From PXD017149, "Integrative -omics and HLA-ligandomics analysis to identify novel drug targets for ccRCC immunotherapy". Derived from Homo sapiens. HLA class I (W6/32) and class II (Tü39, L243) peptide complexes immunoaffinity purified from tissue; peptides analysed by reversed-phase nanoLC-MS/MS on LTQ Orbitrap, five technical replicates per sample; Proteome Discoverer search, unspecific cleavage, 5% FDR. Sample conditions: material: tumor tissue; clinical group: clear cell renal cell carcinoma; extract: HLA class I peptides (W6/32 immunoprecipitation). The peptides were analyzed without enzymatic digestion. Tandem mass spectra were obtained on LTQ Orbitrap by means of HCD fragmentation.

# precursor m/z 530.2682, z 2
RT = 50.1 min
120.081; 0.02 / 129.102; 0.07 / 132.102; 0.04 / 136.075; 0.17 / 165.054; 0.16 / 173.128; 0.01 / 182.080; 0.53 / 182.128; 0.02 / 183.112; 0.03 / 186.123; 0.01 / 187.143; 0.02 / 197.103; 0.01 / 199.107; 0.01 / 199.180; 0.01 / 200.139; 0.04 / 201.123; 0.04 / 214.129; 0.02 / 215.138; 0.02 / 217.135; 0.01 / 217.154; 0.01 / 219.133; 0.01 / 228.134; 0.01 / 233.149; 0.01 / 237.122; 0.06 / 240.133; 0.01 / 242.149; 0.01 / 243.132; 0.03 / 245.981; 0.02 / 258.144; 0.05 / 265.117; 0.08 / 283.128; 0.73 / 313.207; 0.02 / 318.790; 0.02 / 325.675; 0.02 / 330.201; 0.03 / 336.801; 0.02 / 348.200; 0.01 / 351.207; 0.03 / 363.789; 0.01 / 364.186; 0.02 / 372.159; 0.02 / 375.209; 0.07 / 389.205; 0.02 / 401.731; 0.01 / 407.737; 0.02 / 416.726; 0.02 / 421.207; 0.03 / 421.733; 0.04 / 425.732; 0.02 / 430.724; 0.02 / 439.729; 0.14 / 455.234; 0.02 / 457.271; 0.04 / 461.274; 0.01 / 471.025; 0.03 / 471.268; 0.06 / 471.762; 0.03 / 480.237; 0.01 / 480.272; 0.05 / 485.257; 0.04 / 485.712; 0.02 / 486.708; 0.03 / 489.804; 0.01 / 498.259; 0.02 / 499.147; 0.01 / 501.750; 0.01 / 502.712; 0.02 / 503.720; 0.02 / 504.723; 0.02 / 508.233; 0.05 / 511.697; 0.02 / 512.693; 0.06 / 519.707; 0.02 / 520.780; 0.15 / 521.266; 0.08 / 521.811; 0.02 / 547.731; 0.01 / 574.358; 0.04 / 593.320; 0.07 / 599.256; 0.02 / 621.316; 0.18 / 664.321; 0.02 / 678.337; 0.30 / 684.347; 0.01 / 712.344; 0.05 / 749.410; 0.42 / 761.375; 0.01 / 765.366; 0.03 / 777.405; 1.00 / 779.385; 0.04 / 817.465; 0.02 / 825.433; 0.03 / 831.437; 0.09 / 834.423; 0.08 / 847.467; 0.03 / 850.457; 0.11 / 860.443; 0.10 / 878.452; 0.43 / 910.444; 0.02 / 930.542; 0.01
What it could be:
1. GRYMIGVTY [almost certain]
Modifications: none; Theoretical neutral mass: 1058.5219 Da; Mass error: -0.1 ppm; Backbone bonds with an ion: 6 of 8; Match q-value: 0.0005; Observed mass: 1058.522 Da; Stretches of unproven order: G1-R2, Y3-M4
Labelled peaks:
182.08 → y1
283.13 → y2
214.13 → b2
508.23 → b4
621.32 → b5
678.34 → b6
777.41 → b7
389.21 → b7^2
878.45 → b8
439.73 → b8^2
265.12 → y2-H2O
364.19 → y3-H2O
421.21 → y4-H2O
197.10 → b2-NH3
860.44 → b8-H2O
430.72 → b8-H2O^2
480.24 → a4
593.32 → a5
749.41 → a7
850.46 → a8
521.27 → prec-H2O^2
173.13 → int. VT-CO
183.11 → int. VT-H2O
201.12 → int. VT
240.13 → int. GVT-H2O
258.14 → int. GVT
136.08 → imm. Y